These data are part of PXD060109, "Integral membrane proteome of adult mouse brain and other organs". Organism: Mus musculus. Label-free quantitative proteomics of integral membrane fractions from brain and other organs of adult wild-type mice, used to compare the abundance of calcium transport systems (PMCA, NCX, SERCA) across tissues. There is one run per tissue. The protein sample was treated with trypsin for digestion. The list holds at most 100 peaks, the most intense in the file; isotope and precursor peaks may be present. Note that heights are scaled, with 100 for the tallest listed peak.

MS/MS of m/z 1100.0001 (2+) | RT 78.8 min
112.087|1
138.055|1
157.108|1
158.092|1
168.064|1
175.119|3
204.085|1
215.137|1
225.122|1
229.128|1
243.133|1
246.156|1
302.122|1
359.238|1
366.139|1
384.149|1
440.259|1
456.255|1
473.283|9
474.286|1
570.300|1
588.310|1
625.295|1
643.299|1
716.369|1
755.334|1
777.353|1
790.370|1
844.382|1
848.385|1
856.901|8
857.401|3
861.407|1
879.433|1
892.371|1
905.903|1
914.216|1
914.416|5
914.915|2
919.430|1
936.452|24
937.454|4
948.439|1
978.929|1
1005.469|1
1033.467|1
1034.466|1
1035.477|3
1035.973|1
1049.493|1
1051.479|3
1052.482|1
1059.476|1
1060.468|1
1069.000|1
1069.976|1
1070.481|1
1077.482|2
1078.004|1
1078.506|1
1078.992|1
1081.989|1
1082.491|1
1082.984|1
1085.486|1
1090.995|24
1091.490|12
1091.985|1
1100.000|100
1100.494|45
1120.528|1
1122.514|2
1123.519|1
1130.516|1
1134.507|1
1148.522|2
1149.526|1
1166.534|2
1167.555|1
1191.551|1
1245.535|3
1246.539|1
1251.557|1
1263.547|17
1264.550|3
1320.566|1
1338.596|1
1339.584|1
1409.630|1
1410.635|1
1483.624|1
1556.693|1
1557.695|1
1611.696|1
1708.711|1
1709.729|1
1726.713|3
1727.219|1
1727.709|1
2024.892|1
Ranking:
* ELEDRFASEAN(deam)GYQDNIAR (99%)
Mods: deamidation on N11
Molecular formula: C92H139N27O36
Mass error: -0.9 ppm
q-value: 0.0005
Organism: Mus musculus
Identified fragments: 112.087 immonium R-17 | 157.108 y1-18 | 158.092 y1-17 | 175.119 y1 | 215.137 a2 | 225.122 b2-18 | 229.128 y2-17 | 243.133 b2 | 246.156 y2 | 359.238 y3 | 456.255 y4-17 | 473.283 y4 | 474.286 y4 isotope | 570.300 y5-18 | 588.310 y5 | 625.295 b5-18 | 643.299 b5 | 716.369 y6 | 790.370 b6 | 844.382 b7-17 | 848.385 y15-17^2+ | 856.901 y15^2+ | 857.401 y15^2+ isotope | 861.407 b7 | 879.433 y7 | 905.903 y16-17^2+ | 914.416 y16^2+ | 914.915 y16^2+ isotope | 919.430 y8-17 | 936.452 y8 | 937.454 y8 isotope | 948.439 b8 | 978.929 y17^2+ | 1033.467 y9-18 | 1034.466 y9-18 isotope | 1035.477 y18^2+ | 1035.973 y18^2+ isotope | 1049.493 a9 | 1051.479 y9 | 1052.482 y9 isotope | 1059.476 b9-18 | 1077.482 b9 | 1090.995 parent-18^2+ | 1091.490 parent-18^2+ isotope | 1091.985 parent-18^2+ 2nd isotope | 1100.000 parent^2+ | 1100.494 parent^2+ isotope | 1120.528 a10 | 1122.514 y10 | 1123.519 y10 isotope | 1130.516 b10-18 | 1148.522 b10 | 1149.526 b10 isotope | 1245.535 b11-18 | 1246.539 b11-18 isotope | 1251.557 y11 | 1263.547 b11 | 1264.550 b11 isotope | 1320.566 b12 | 1338.596 y12 | 1409.630 y13 | 1410.635 y13 isotope | 1483.624 b13 | 1556.693 y14 | 1557.695 y14 isotope | 1611.696 b14 | 1708.711 b15-18 | 1709.729 b15-18 isotope | 1726.713 b15 | 1727.709 b15 isotope | 2024.892 b18